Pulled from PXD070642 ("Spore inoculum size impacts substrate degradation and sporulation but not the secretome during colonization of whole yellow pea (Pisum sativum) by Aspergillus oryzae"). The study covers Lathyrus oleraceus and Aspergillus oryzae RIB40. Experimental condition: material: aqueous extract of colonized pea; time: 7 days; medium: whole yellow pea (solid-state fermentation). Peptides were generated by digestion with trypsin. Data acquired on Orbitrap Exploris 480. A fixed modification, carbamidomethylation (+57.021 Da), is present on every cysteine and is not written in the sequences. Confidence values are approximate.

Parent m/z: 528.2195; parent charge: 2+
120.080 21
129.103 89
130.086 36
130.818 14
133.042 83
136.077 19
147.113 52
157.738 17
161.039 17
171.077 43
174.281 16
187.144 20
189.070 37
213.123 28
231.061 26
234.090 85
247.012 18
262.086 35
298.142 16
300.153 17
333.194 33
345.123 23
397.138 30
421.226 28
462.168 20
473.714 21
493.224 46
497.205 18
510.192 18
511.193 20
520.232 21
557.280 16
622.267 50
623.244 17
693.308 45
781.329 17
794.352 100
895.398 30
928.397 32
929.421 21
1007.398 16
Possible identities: {"CTTAECWK": "very high"}
Modifications: only the fixed ones | Monoisotopic mass: 1054.4212 Da | Precursor error: +3.1 ppm | Matched intensity: 55% | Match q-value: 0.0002 | Source protein: Sphingomyelin phosphodiesterase (AO090701000789, Q2U7L7) | Location: 647-654 | Species: Aspergillus oryzae | Precursor neutral mass: 1054.424 Da | Order not fixed by the main ion series: none
Explained peaks: 147.113: y1, 333.194: y2, 493.224: y3, 622.267: y4, 693.308: y5, 794.352: y6, 895.398: y7, 262.086: b2, 129.103: y1-H2O, 130.086: y1-NH3, 345.123: b3-H2O, 133.042: a1, 234.090: a2, 462.168: internal-TAEC